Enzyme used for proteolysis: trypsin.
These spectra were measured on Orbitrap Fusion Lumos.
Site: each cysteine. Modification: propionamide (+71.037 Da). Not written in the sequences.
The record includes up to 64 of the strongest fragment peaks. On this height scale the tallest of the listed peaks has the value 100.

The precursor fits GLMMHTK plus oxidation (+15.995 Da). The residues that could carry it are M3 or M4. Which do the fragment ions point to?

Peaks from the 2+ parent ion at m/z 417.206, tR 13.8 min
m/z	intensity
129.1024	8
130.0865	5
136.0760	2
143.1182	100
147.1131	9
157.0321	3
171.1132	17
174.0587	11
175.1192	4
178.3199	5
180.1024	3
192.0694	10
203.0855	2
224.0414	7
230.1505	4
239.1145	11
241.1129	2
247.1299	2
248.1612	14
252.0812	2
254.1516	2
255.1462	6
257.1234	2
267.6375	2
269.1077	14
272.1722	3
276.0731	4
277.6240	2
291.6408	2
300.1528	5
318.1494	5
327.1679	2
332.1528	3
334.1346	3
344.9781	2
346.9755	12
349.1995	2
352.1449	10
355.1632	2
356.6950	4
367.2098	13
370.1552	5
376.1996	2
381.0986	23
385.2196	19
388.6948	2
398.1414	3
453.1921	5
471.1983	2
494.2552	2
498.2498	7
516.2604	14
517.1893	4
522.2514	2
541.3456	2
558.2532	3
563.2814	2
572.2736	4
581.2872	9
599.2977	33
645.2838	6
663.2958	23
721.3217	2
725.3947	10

With the modification on M3 there is a fit to b3 at 318.1494 and y4 at 516.2604; with it on M4 there is not. The site is M3: GLM[Oxidation]MHTK.

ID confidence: 99%
Fragment ions:
ion	m/z
y1	147.11
y2	248.16
y3	385.22
y4	516.26
y5	663.30
y5^2+	332.15
y6^2+	388.69
b2	171.11
b3	318.15
y1-18	129.10
y1-17	130.09
y2-18	230.15
y3-18	367.21
y4-18	498.25
y5-64	599.30
y5-18	645.28
y5-64^2+	300.15
y6-64^2+	356.70
b3-64	254.15
b5-64	522.25
a2	143.12
int. HT	239.11
int. MH-28	241.11
int. MH	269.11
int. MHT-18	352.14
int. MHT	370.16
int. M[Oxidation]MHT	517.19